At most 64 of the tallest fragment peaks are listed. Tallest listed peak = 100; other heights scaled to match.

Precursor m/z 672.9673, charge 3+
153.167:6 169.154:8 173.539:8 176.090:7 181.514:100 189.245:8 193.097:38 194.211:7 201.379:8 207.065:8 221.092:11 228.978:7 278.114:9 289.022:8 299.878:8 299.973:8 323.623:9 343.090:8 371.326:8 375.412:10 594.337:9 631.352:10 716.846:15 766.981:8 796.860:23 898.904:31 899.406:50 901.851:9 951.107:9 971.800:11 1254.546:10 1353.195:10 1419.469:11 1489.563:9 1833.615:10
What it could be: {"GYGFC[+57.0215]EYHDVGTAQSAVR": "high"}
PTMs: carbamidomethylation on C5
Elemental formula: C87H125N25O29S
Precursor mass error: +0.2 ppm
Intensity explained: 37%
Protein: RRM domain-containing protein (CHLRE_01g024200v5, A0A2K3E6B7)
Protein positions: 49-66
Taxon: Chlamydomonas reinhardtii
Neutral mass: 2015.880 Da
Assigned peaks:
153.167 6 none
169.154 8 none
173.539 8 none
176.090 7 none
181.514 100 none
189.245 8 none
193.097 38 a2+
194.211 7 none
201.379 8 none
207.065 8 none
221.092 11 b2+
228.978 7 none
278.114 9 b3+
289.022 8 none
299.878 8 none
299.973 8 none
323.623 9 none
343.090 8 none
371.326 8 none
375.412 10 none
594.337 9 none
631.352 10 y6+
716.846 15 y13++
766.981 8 none
796.860 23 y14++
898.904 31 y16++
899.406 50 y16++ iso1
901.851 9 none
951.107 9 none
971.800 11 none
1254.546 10 none
1353.195 10 none
1419.469 11 none
1489.563 9 none
1833.615 10 none

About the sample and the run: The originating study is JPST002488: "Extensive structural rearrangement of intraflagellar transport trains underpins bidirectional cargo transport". The biological material was derived from Chlamydomonas reinhardtii. The proteins underwent trypsin digestion. Instrument of acquisition: Orbitrap Eclipse.